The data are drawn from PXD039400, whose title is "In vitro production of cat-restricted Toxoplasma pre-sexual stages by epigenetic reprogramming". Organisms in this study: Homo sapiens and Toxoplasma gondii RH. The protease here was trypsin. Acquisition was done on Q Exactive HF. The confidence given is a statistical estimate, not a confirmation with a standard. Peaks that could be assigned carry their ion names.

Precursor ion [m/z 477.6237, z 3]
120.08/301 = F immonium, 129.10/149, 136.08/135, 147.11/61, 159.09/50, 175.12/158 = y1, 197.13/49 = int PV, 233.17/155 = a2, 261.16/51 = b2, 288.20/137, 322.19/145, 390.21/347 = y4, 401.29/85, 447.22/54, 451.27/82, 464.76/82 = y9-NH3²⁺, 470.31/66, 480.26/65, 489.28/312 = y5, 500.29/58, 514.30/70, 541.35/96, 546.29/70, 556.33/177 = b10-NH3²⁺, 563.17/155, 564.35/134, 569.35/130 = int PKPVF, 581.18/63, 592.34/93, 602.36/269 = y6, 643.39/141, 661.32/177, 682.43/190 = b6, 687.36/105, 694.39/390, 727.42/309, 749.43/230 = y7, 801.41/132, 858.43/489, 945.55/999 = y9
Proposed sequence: FLPKPVFLVSGAR
Match confidence: near certain, 99%
Monoisotopic mass: 1429.8446 Da | Precursor error: +3.3 ppm | Intensity explained: 50% | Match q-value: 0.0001 | From protein: Acetyil CoA acetyltransferase/thiolase,putative (BN1205_042320, B9Q2W7)